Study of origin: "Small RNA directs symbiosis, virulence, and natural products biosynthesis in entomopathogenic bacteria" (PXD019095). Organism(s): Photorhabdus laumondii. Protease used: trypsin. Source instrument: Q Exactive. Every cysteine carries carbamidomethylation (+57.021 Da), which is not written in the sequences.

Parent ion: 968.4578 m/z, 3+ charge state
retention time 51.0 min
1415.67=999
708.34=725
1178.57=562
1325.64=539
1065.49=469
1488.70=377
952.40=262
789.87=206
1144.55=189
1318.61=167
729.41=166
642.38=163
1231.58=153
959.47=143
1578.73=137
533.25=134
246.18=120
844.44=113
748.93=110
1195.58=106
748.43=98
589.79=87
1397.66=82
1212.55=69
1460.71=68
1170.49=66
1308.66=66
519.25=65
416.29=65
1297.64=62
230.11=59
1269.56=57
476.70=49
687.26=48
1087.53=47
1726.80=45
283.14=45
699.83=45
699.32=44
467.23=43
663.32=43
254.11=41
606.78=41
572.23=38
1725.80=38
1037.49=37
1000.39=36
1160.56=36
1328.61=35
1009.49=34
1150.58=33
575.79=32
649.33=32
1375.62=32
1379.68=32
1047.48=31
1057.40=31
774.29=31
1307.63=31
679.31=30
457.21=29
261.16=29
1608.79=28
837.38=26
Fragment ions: 246.18 y2 +VK, 416.29 y4 +GI, 642.38 y6 +PE, 729.41 y7 +S, 844.44 y8 +D, 959.47 y9 +D, 1087.53 y10 +Q, 1144.55 y11 +G, 1231.58 y12 +S, 1318.61 y13 +S, 1415.67 y14 +P, 708.34 y14(2+), 1578.73 y15 +Y, 789.87 y15(2+), 1725.80 y16 +F, 467.23 b4, 679.31 b6 +PD, 837.38 b8 +GT, 952.40 b9 +D, 476.70 b9(2+), 1065.49 b10 +I, 533.25 b10(2+), 1178.57 b11 +L, 589.79 b11(2+), 1325.64 b12 +F, 663.32 b12(2+), 1488.70 b13 +Y, 1397.66 y14-18, 699.83 y14-17(2+), 1047.48 b10-18, 1160.56 b11-18, 1307.63 b12-18, 1037.49 a10, 1150.58 a11, 1297.64 a12, 1460.71 a13, 261.16 LF internal, 457.21 PSSGQ internal, 572.23 PSSGQD internal, 1726.80 y16 iso1
Shortlist:
1) LSEHPDGTDILFYPSSGQDDSPEGIVK (firm, 99%)
Modifications: none | Mass error: +0.2 ppm | Explained intensity: 84% | Protein match: Bacteriocin immunity protein (GPY51_15730, A0A6L9JN65) | Protein positions: 43-69 | Organism: Photorhabdus laumondii